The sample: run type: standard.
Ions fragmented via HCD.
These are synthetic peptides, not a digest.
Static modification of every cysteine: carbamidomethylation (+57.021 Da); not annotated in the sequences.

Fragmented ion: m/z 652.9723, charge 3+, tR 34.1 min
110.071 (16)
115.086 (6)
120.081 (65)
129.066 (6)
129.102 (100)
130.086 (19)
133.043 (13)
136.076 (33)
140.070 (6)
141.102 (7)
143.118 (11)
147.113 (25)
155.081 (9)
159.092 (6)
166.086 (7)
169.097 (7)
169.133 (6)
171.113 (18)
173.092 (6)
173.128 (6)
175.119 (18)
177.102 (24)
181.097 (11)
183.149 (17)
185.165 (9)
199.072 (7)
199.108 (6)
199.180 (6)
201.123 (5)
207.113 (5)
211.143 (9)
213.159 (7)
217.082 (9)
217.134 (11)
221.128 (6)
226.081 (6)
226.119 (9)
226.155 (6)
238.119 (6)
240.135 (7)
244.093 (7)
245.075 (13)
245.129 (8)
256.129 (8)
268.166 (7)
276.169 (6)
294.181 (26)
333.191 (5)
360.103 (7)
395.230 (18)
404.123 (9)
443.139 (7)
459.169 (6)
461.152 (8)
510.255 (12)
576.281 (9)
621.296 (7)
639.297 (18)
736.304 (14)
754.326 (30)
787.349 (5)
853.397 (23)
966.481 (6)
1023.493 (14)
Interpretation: GFKNECPTGLVDEDTFK (confidence 99%)
PTMs: only the fixed ones | Elemental formula: C85H129N21O30S | Theoretical neutral mass: 1955.8935 Da
Peak identities:
- F immonium, 120.081
- y1-H2O+, 129.102
- y1-NH3+, 130.086
- C(cam) immonium, 133.043
- y1+, 147.113
- a2+, 177.102
- int PTG-H2O, 238.119
- int PTG, 256.129
- y2-H2O+, 276.169
- y2+, 294.181
- b3+, 333.191
- int DED, 360.103
- y3+, 395.230
- int NEC, 404.123
- int VDED, 459.169
- int DEDT, 461.152
- y4+, 510.255
- b5+, 576.281
- y5-H2O+, 621.296
- y5+, 639.297
- b6+, 736.304
- y6+, 754.326
- y7+, 853.397
- y8+, 966.481
- y9+, 1023.493